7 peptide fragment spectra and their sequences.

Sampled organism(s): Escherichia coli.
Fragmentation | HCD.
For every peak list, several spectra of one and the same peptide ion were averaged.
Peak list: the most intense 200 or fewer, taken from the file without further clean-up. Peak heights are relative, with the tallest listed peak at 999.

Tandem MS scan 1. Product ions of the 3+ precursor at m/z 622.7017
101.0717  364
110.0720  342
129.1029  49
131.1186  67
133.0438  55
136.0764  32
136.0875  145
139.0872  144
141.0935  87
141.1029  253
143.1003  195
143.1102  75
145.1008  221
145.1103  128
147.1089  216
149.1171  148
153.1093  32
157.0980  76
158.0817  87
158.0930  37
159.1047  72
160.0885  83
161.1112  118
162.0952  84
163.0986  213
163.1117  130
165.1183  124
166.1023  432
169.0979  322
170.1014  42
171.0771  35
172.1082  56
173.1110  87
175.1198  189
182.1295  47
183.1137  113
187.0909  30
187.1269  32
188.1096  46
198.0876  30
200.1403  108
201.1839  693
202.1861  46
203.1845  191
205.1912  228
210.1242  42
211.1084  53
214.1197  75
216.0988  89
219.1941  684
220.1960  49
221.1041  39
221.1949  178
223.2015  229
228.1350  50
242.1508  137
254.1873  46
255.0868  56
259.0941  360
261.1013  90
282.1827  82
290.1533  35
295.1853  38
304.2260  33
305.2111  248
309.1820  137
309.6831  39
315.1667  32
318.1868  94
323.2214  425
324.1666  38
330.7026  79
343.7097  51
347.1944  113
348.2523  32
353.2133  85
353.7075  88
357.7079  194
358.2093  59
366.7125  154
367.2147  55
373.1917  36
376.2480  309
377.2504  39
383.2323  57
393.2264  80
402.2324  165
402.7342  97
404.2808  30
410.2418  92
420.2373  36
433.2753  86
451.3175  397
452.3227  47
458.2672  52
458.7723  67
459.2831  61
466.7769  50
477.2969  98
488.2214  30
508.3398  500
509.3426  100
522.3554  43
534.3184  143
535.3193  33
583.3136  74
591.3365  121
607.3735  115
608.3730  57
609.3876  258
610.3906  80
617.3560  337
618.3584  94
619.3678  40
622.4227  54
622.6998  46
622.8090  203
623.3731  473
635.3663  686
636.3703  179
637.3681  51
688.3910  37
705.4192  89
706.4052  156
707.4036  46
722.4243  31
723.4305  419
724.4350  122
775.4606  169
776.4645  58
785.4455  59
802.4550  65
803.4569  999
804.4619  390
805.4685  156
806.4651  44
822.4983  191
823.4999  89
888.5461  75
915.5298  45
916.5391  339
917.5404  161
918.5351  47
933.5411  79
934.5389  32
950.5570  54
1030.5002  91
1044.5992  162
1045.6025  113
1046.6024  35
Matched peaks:
101.0717  Q immonium
282.1827  int. PAI
305.2111  whole tag
315.1667  int. VNT
348.2523  a1
353.2133  y4-H2O++
353.7075  y4-NH3++
376.2480  b1
377.2504  b1 M+1
383.2323  int. TPAI
410.2418  int. PAIQ
451.3175  y1
452.3227  y1 M+1
459.2831  b2-H2O
466.7769  y6-H2O++
477.2969  b2
508.3398  y2
509.3426  y2 M+1
534.3184  b3
535.3193  b3 M+1
607.3735  a4
608.3730  a4 M+1
609.3876  y3
610.3906  y3 M+1
617.3560  b4-H2O
618.3584  b4-H2O M+1
619.3678  b4-H2O M+2
622.6998  precursor+++
635.3663  b4
636.3703  b4 M+1
637.3681  b4 M+2
705.4192  y4-H2O
706.4052  y4-NH3
707.4036  y4-NH3 M+1
723.4305  y4
724.4350  y4 M+1
775.4606  a6
776.4645  a6 M+1
785.4455  b6-H2O
803.4569  b6
804.4619  b6 M+1
805.4685  b6 M+2
806.4651  b6 M+3
822.4983  y5
823.4999  y5 M+1
888.5461  a7
916.5391  b7
917.5404  b7 M+1
918.5351  b7 M+2
933.5411  precursor++
950.5570  y6
1044.5992  b8
1045.6025  b8 M+1
1046.6024  b8 M+2
Possible identities:
1. [iTRAQ8plex]-ATGTPAIQVNTGK[iTRAQ8plex] (very high, 99%)

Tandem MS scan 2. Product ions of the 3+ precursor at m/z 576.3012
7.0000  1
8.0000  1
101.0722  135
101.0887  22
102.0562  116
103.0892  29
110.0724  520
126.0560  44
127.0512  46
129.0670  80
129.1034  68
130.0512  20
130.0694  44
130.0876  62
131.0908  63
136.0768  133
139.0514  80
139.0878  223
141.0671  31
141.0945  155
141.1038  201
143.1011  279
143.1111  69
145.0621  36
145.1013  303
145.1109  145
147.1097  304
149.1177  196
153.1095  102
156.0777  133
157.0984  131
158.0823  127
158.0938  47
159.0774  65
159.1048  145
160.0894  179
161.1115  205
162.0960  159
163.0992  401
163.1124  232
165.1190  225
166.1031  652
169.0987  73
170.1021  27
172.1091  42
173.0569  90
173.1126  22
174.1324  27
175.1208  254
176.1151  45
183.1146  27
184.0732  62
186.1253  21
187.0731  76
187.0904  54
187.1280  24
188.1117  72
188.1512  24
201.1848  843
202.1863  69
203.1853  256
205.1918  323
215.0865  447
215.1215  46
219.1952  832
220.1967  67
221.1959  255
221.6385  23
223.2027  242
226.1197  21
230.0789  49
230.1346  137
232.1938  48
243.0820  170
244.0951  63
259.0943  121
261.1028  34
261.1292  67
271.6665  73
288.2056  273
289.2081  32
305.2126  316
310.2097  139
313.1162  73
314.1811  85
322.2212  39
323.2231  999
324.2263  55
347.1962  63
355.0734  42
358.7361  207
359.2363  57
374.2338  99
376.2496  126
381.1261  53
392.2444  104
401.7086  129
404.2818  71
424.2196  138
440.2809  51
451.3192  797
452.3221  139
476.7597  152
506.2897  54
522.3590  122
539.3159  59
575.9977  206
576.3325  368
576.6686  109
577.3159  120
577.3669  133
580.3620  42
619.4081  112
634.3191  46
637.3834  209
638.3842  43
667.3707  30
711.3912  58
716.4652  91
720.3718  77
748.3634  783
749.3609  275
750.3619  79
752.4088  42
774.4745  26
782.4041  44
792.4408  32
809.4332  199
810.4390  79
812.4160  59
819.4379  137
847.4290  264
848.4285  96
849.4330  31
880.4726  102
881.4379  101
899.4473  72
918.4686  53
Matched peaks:
102.0562  E immonium
305.2126  whole tag
451.3192  y1
452.3221  y1 M+1
580.3620  y2
634.3191  b3
637.3834  y3
638.3842  y3 M+1
720.3718  a4
748.3634  b4
749.3609  b4 M+1
750.3619  b4 M+2
752.4088  y4
809.4332  y5
810.4390  y5 M+1
819.4379  a5
847.4290  b5
848.4285  b5 M+1
849.4330  b5 M+2
880.4726  y6
918.4686  b6
Possible identities:
1. [iTRAQ8plex]-C[Pyro-carbamidomethyl]VSNVAGDGEK[iTRAQ8plex] (high, 90%)

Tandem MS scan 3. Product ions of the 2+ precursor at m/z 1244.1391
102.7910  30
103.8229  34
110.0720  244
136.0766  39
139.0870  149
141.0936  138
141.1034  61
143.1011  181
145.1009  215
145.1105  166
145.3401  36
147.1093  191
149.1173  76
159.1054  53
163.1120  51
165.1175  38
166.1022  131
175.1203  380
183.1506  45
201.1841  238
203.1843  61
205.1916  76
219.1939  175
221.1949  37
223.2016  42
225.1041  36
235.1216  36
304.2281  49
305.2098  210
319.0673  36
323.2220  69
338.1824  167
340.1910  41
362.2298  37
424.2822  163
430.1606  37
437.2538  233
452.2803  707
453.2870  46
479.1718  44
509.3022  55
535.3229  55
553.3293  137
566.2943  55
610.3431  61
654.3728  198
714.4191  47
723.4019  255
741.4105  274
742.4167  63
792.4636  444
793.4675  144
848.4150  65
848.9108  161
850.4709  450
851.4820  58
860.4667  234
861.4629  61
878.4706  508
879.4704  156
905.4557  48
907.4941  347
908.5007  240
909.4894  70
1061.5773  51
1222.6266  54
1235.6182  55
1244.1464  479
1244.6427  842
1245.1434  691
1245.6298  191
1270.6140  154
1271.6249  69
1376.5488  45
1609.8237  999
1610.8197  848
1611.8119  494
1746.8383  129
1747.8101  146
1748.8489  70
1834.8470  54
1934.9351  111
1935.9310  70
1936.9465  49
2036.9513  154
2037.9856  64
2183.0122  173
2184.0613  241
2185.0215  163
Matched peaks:
110.0720  H immonium
136.0766  Y immonium
175.1203  y1
235.1216  int. HP
305.2098  whole tag
338.1824  y2
340.1910  int. PIE
424.2822  a1
437.2538  y3
452.2803  b1
453.2870  b1 M+1
479.1718  int. FTDD
535.3229  b2-H2O
553.3293  b2
566.2943  y4
654.3728  b3
723.4019  b4-H2O
741.4105  b4
742.4167  b4 M+1
792.4636  y6
793.4675  y6 M+1
848.4150  b12++
850.4709  a5
851.4820  a5 M+1
860.4667  b5-H2O
861.4629  b5-H2O M+1
878.4706  b5
879.4704  b5 M+1
907.4941  y7
908.5007  y7 M+1
909.4894  y7 M+2
1235.6182  precursor-NH3++
1244.1464  precursor++
1244.6427  precursor++ M+1
1245.1434  precursor++ M+2
1245.6298  precursor++ M+3
1270.6140  y10
1271.6249  y10 M+1
1609.8237  y13
1610.8197  y13 M+1
1611.8119  y13 M+2
1746.8383  y14
1934.9351  y16
1935.9310  y16 M+1
1936.9465  y16 M+2
Possible identities:
1. [iTRAQ8plex]-FTTSHPIEFTDDIIEVYR (very high, 99%)

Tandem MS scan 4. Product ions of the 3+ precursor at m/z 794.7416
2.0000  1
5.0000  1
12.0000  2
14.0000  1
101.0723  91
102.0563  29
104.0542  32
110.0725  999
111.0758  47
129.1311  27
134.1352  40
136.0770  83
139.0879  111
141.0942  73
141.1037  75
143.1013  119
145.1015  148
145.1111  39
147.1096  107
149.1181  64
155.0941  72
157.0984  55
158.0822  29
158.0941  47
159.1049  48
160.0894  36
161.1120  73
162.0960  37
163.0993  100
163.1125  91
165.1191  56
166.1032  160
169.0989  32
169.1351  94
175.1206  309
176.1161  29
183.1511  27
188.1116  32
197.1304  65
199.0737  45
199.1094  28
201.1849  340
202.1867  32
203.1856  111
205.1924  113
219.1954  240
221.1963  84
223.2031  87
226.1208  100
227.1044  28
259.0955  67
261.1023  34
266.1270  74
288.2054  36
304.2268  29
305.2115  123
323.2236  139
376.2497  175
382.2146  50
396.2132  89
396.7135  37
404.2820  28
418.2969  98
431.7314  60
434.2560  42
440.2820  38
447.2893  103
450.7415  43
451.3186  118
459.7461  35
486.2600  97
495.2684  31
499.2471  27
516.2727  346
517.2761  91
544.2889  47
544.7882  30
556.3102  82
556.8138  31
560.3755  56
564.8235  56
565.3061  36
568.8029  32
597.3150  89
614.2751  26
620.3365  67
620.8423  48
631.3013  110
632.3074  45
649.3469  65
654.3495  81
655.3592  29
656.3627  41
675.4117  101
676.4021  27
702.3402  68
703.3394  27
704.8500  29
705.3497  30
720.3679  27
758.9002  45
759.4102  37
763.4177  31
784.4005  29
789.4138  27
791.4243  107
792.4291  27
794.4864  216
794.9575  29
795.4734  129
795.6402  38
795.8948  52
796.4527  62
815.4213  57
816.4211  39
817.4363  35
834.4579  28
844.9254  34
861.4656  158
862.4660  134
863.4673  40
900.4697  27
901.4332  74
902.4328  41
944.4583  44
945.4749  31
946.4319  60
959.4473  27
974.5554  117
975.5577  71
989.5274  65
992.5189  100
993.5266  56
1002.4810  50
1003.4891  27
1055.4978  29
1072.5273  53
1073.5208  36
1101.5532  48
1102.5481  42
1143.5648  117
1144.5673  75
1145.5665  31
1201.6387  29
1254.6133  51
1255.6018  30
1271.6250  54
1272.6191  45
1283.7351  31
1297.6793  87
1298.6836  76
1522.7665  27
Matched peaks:
101.0723  Q immonium
102.0563  E immonium
110.0725  H immonium
111.0758  H immonium M+1
158.0941  y1-NH3
175.1206  y1
305.2115  whole tag
376.2497  b1
447.2893  b2
499.2471  y4-NH3
516.2727  y4
517.2761  y4 M+1
556.3102  b8++
556.8138  b8++ M+1
560.3755  b3
614.2751  y5-NH3
620.3365  b9++
620.8423  b9++ M+1
631.3013  y5
632.3074  y5 M+1
675.4117  b4
702.3402  y6
703.3394  y6 M+1
704.8500  y12++
705.3497  y12++ M+1
784.4005  b12++
815.4213  y7
816.4211  y7 M+1
817.4363  y7 M+2
861.4656  b6
862.4660  b6 M+1
863.4673  b6 M+2
944.4583  y8
945.4749  y8 M+1
974.5554  b7
975.5577  b7 M+1
1055.4978  y9-NH3
1072.5273  y9
1073.5208  y9 M+1
1143.5648  y10
1144.5673  y10 M+1
1145.5665  y10 M+2
1254.6133  y11-NH3
1255.6018  y11-NH3 M+1
1271.6250  y11
1272.6191  y11 M+1
Possible identities:
1. [iTRAQ8plex]-AAIDN[Deamidated]AIHQAQELAN[Deamidated]GFHR (very high, 99%)

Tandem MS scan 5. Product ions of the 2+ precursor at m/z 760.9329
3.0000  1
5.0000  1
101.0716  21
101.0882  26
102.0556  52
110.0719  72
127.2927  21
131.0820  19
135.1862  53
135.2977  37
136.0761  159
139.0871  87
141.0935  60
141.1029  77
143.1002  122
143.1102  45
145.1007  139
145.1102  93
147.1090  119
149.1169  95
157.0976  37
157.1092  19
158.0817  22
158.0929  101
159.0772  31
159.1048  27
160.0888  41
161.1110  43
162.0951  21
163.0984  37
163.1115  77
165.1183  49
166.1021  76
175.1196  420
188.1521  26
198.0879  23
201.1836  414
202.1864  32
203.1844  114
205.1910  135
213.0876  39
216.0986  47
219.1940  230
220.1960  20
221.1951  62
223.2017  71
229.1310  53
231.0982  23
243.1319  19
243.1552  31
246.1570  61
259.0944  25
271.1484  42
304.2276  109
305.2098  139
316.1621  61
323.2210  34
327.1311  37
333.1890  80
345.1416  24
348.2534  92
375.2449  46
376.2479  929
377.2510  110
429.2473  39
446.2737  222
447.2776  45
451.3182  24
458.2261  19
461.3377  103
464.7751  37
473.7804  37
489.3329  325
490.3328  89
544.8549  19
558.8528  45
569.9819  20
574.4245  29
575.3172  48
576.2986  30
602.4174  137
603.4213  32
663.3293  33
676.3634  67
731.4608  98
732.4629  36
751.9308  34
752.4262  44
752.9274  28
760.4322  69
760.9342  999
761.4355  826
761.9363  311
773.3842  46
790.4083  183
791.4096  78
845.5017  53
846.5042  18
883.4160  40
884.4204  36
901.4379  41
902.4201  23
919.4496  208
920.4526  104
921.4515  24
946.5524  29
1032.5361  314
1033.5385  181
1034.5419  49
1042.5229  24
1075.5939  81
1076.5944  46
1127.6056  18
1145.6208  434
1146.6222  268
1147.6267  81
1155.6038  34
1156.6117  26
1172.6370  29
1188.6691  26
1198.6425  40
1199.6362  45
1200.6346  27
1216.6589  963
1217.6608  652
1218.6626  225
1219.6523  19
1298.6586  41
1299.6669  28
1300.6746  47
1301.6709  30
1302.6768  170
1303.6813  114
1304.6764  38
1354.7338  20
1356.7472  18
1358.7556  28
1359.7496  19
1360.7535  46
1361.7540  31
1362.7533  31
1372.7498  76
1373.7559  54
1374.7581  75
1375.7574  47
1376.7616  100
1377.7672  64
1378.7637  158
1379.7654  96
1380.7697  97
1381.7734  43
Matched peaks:
102.0556  E immonium
131.0820  int. SA-CO
157.1092  y1-H2O
158.0929  y1-NH3
159.0772  int. SA
175.1196  y1
198.0879  int. NT-H2O
213.0876  int. TE-H2O
216.0986  int. NT
229.1310  y2-NH3
231.0982  int. TE
243.1319  int. LE
246.1570  y2
305.2098  whole tag
316.1621  y3-NH3
327.1311  int. ENT-H2O
333.1890  y3
345.1416  int. ENT
348.2534  a1
376.2479  b1
377.2510  b1 M+1
429.2473  y4-NH3
446.2737  y4
447.2776  y4 M+1
458.2261  int. LENT
461.3377  a2
489.3329  b2
490.3328  b2 M+1
574.4245  a3
575.3172  y5
602.4174  b3
603.4213  b3 M+1
676.3634  y6
731.4608  b4
732.4629  b4 M+1
751.9308  precursor-H2O++
752.4262  precursor-NH3++
752.9274  precursor-NH3++ M+1
760.9342  precursor++
761.4355  precursor++ M+1
761.9363  precursor++ M+2
773.3842  y7-NH3
790.4083  y7
791.4096  y7 M+1
845.5017  b5
846.5042  b5 M+1
901.4379  y8-H2O
902.4201  y8-NH3
919.4496  y8
920.4526  y8 M+1
921.4515  y8 M+2
946.5524  b6
1032.5361  y9
1033.5385  y9 M+1
1034.5419  y9 M+2
1075.5939  b7
1076.5944  b7 M+1
1127.6056  y10-H2O
1145.6208  y10
1146.6222  y10 M+1
1147.6267  y10 M+2
1188.6691  b8
Possible identities:
1. [iTRAQ8plex]-ALLENTELSAR (very high, 99%)

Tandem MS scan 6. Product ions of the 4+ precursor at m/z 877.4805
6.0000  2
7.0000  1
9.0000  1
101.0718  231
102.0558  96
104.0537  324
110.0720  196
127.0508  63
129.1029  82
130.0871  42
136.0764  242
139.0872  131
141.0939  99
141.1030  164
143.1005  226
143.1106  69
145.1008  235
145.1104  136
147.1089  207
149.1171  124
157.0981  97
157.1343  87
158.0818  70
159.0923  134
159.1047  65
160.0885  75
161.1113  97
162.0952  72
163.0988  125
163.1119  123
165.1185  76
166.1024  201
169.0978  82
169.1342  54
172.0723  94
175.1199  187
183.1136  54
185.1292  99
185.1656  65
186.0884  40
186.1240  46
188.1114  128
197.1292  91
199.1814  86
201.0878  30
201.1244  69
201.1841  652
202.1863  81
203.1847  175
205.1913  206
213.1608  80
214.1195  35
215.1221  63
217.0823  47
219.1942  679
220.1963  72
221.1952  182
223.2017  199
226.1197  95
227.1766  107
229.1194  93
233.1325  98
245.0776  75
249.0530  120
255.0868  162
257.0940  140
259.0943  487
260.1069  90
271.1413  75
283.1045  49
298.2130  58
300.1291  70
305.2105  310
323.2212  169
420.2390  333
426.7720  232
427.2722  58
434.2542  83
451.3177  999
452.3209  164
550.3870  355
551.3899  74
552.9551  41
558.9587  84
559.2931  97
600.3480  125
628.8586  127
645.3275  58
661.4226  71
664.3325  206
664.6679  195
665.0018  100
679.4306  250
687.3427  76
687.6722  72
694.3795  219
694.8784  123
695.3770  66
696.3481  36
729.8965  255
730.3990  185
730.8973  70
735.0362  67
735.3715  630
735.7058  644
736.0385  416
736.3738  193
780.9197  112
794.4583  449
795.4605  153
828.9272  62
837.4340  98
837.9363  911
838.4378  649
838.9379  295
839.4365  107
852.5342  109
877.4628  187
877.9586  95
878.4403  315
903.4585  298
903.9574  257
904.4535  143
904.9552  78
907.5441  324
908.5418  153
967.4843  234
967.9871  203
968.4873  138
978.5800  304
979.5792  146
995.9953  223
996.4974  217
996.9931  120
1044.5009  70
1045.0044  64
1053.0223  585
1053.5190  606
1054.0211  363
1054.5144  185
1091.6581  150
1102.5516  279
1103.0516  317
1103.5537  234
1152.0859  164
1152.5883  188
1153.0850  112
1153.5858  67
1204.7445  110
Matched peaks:
101.0718  Q immonium
102.0558  E immonium
104.0537  M immonium
136.0764  Y immonium
157.1343  int. LA-CO
172.0723  int. GN
185.1292  int. LA
185.1656  int. VL-CO
186.0884  int. QG
186.1240  int. NV-CO
199.1814  int. LL-CO
201.1244  int. LD-CO
213.1608  int. VL
214.1195  int. NV
217.0823  int. TD
227.1766  int. LL
229.1194  int. LD
245.0776  int. DE
260.1069  int. MQ
271.1413  int. GNV
298.2130  int. LLA
300.1291  int. QGN
305.2105  whole tag
420.2390  b1
426.7720  b2++
427.2722  b2++ M+1
451.3177  y1
452.3209  y1 M+1
550.3870  y2
551.3899  y2 M+1
600.3480  b5++
628.8586  b6++
661.4226  y3-H2O
679.4306  y3
694.3795  b7++
694.8784  b7++ M+1
695.3770  b7++ M+2
729.8965  b8++
730.3990  b8++ M+1
730.8973  b8++ M+2
794.4583  y4
795.4605  y4 M+1
828.9272  b10-H2O++
837.9363  b10++
838.4378  b10++ M+1
838.9379  b10++ M+2
839.4365  b10++ M+3
852.5342  b2
903.4585  b11++
903.9574  b11++ M+1
904.4535  b11++ M+2
904.9552  b11++ M+3
907.5441  y5
908.5418  y5 M+1
967.4843  b12++
967.9871  b12++ M+1
968.4873  b12++ M+2
978.5800  y6
979.5792  y6 M+1
995.9953  b13++
996.4974  b13++ M+1
996.9931  b13++ M+2
1044.5009  b14-NH3++
1045.0044  b14-NH3++ M+1
1053.0223  b14++
1053.5190  b14++ M+1
1054.0211  b14++ M+2
1054.5144  b14++ M+3
1091.6581  y7
1102.5516  b15++
1103.0516  b15++ M+1
1103.5537  b15++ M+2
1152.0859  b16++
1152.5883  b16++ M+1
1153.0850  b16++ M+2
1153.5858  b16++ M+3
1204.7445  y8
Possible identities:
1. [iTRAQ8plex]-DK[iTRAQ8plex]PSYGMATDMQGNVVLLALDEVK[iTRAQ8plex] (very high, 99%)

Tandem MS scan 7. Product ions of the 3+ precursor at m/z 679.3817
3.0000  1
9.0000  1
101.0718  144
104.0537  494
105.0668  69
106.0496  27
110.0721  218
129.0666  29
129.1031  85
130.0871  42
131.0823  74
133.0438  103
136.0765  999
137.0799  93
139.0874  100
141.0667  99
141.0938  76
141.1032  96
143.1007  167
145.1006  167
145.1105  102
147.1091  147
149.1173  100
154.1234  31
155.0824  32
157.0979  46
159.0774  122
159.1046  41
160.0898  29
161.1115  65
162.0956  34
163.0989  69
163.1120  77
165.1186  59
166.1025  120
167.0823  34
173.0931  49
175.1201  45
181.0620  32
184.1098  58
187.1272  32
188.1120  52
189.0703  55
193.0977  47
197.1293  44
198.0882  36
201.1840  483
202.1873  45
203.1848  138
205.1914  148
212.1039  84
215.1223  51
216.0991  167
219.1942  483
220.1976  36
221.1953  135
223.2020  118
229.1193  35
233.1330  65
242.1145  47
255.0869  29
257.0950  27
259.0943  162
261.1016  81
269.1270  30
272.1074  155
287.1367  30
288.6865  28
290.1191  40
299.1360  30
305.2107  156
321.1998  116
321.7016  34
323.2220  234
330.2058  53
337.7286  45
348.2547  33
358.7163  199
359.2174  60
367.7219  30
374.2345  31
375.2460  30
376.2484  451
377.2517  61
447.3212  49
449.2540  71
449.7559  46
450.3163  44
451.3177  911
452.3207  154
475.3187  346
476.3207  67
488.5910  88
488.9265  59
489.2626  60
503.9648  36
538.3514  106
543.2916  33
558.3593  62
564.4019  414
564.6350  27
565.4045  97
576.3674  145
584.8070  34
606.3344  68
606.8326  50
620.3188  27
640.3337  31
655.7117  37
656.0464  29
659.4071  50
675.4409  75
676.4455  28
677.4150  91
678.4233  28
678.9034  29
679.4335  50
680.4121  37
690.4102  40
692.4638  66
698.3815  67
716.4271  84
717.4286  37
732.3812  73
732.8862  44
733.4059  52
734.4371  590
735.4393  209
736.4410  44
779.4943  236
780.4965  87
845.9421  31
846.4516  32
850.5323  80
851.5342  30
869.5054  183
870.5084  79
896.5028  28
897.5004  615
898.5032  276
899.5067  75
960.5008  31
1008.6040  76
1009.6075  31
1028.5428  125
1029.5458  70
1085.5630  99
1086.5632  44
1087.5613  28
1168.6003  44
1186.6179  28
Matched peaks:
101.0718  Q immonium
104.0537  M immonium
131.0823  int. TG-CO
136.0765  Y immonium
137.0799  Y immonium M+1
141.0667  int. TG-H2O
145.1006  int. TA-CO
155.0824  int. TA-H2O
159.0774  int. TG
173.0931  int. TA
189.0703  int. MG
198.0882  int. SQ-H2O
216.0991  int. SQ
269.1270  int. ASQ-H2O
272.1074  int. MGT-H2O
287.1367  int. ASQ
290.1191  int. MGT
305.2107  whole tag
348.2547  a1
376.2484  b1
377.2517  b1 M+1
447.3212  a2
451.3177  y1
452.3207  y1 M+1
475.3187  b2
476.3207  b2 M+1
558.3593  b3-H2O
564.4019  y2
565.4045  y2 M+1
576.3674  b3
659.4071  b4-H2O
675.4409  y3-NH3
676.4455  y3-NH3 M+1
677.4150  b4
678.4233  b4 M+1
692.4638  y3
716.4271  b5-H2O
717.4286  b5-H2O M+1
734.4371  b5
735.4393  b5 M+1
736.4410  b5 M+2
779.4943  y4
780.4965  y4 M+1
850.5323  y5
851.5342  y5 M+1
869.5054  a6
870.5084  a6 M+1
897.5004  b6
898.5032  b6 M+1
899.5067  b6 M+2
1008.6040  y7
1009.6075  y7 M+1
1028.5428  b7
1029.5458  b7 M+1
1085.5630  b8
1086.5632  b8 M+1
1087.5613  b8 M+2
1168.6003  b9-H2O
1186.6179  b9
Possible identities:
1. [iTRAQ8plex]-AVTTGYMGTASQIK[iTRAQ8plex] (very high, 99%)